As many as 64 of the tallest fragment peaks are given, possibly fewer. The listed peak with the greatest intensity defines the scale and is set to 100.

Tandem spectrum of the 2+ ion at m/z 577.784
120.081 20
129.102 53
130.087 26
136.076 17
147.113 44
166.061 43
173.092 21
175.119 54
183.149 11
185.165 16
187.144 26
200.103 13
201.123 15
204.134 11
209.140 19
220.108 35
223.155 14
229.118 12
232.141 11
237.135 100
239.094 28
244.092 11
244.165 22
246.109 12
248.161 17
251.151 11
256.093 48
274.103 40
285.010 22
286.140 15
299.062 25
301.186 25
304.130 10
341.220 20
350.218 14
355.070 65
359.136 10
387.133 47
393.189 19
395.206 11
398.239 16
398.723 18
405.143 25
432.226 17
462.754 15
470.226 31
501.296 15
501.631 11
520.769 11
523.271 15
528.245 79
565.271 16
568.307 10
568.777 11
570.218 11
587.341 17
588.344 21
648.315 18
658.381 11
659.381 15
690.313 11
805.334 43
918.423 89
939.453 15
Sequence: VHIDEEMGPK (99%)
Modifications: none
Matched intensity: 35%
Protein: Activity-dependent neuroprotector homeobox protein (ADNP, Q9H2P0)
Neutral mass: 1153.553 Da
Termini: one end was not made by the enzyme
Fragment annotation:
mz,ion
129.10,y1-H2O
130.09,y1-NH3
147.11,y1
209.14,a2
237.14,b2
244.17,y2
301.19,y3
350.22,b3
432.23,y4
528.25,y9 2+
568.78,parent-H2O 2+
690.31,y6
805.33,y7
918.42,y8

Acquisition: The sample under study is from Homo sapiens. Conditions of this sample: strain: HBMEC (human brain microvascular endothelial cells). Proteolysis was carried out with trypsin. MS2 spectra: HCD, acquired on Q Exactive HF.